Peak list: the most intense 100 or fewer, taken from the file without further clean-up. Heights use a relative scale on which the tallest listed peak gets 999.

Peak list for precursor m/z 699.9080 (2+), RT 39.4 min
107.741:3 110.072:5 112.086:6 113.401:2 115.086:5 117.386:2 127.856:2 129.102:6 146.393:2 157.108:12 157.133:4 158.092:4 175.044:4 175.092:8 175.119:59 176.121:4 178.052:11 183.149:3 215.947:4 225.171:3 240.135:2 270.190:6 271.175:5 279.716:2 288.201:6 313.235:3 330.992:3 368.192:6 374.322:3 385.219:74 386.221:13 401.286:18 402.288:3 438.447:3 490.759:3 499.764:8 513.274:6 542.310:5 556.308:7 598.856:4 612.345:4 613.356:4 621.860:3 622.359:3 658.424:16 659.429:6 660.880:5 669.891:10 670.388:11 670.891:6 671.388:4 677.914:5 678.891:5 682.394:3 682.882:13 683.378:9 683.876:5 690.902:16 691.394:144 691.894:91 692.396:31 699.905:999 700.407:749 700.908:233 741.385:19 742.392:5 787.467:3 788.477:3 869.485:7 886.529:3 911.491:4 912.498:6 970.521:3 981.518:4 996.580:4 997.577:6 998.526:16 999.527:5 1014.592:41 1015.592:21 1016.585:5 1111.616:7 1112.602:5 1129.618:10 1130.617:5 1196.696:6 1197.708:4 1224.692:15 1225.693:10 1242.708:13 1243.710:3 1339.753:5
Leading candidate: RLDQVEKELLR (0.99)
Mods: none; Chemical formula: C60H107N19O19; Calculated monoisotopic mass: 1397.7991 Da; Mass error: +1.7 ppm; Explained intensity: 93%; Bond coverage: 10 of 10; Order not shown by the fragments: none
Peak identities:
imm R-NH3	112.086
y1-H2O	157.108
y1-NH3	158.092
y1	175.119
y1 13C	176.121
b2	270.190
y2-NH3	271.175
y2	288.201
b3-NH3	368.192
b3	385.219
b3 13C	386.221
y3	401.286
y3 13C	402.288
b8-H2O++	490.759
b8++	499.764
b4	513.274
b9++	556.308
b5	612.345
y10++	621.860
y10++ 13C	622.359
y5	658.424
y5 13C	659.429
precursor-H2O++	690.902
precursor-NH3++	691.394
precursor-NH3++ 13C	691.894
precursor-NH3++ 13C2	692.396
precursor++	699.905
precursor++ 13C	700.407
precursor++ 13C2	700.908
b6	741.385
b6 13C	742.392
y6	787.467
y6 13C	788.477
b7	869.485
y7	886.529
y8-H2O	996.580
y8-NH3	997.577
b8	998.526
b8 13C	999.527
y8	1014.592
y8 13C	1015.592
b9	1111.616
y9-NH3	1112.602
y9	1129.618
y9 13C	1130.617
a10	1196.696
a10 13C	1197.708
b10	1224.692
b10 13C	1225.693
y10	1242.708
y10 13C	1243.710

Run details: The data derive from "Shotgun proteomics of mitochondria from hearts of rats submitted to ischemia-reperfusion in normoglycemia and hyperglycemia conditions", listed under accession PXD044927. The sample material stems from Rattus norvegicus. The sample: material: cardiac mitochondria; treatment: ex vivo ischemia-reperfusion; medium: hyperglycemic Krebs-Henseleit buffer. The proteins had been digested by trypsin. Spectra were acquired on Q Exactive HF.